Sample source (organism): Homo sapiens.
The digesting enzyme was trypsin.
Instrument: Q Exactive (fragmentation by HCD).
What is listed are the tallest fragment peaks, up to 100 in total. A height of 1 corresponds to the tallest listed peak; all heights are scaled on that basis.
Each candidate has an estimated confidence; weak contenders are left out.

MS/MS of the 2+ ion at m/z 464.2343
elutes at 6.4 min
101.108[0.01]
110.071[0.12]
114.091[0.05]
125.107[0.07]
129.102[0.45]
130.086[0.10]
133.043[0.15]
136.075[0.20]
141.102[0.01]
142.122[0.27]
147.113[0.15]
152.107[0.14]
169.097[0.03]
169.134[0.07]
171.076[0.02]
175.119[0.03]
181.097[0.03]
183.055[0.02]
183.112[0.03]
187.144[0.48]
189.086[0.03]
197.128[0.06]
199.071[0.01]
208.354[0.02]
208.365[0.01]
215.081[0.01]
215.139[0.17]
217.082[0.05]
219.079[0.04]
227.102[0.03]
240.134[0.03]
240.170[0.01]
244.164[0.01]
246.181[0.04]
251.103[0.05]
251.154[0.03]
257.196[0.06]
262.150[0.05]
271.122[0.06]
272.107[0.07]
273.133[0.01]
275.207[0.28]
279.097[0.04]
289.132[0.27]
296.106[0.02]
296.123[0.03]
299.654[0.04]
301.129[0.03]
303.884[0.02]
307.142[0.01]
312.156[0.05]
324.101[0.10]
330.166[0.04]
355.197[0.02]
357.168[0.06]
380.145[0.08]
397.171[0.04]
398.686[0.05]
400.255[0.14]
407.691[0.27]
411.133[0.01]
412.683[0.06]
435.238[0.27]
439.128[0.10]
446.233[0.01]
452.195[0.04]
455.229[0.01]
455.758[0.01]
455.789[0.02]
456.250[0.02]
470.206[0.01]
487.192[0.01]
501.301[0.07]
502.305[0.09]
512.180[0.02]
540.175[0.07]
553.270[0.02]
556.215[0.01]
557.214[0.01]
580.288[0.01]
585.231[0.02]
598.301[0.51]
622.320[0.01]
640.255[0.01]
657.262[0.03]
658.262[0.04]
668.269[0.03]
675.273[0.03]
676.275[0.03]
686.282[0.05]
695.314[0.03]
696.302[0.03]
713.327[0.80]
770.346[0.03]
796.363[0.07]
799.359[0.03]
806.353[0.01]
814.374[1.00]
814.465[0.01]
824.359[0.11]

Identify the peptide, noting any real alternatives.
LTDYC[+57.0215]KK
Chance of being right: 99%
Runners-up: nothing close

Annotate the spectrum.
147.113 y1, 275.207 y2, 435.238 y3, 598.301 y4, 299.654 y4^2, 713.327 y5, 357.168 y5^2, 814.374 y6, 407.691 y6^2, 215.139 b2, 330.166 b3, 129.102 y1-H2O, 130.086 y1-NH3, 257.196 y2-H2O, 580.288 y4-H2O, 695.314 y5-H2O, 696.302 y5-NH3, 796.363 y6-H2O, 398.686 y6-H2O^2, 197.128 b2-H2O, 312.156 b3-H2O, 187.144 a2, 455.229 p-H2O^2, 189.086 int. TD-CO, 199.071 int. TD-H2O, 217.082 int. TD, 251.103 int. DY-CO, 279.097 int. DY, 289.132 int. C[+57.0215]K, 296.106 int. YC[+57.0215]-CO, 324.101 int. YC[+57.0215], 380.145 int. TDY, 439.128 int. DYC[+57.0215], 452.195 int. YC[+57.0215]K, 540.175 int. TDYC[+57.0215], 101.108 immonium K, 133.043 immonium C(cam), 136.075 immonium Y

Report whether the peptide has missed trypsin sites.
1, C-terminal to K6.

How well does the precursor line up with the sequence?
Referenced to the computed m/z of 464.2339, the error is +1.0 ppm.

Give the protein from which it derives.
Leucine-rich PPR motif-containing protein, mitochondrial (LRPPRC, P42704), residues 390 to 396.

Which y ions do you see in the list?
y1, y2, y3, y4, y5 and y6.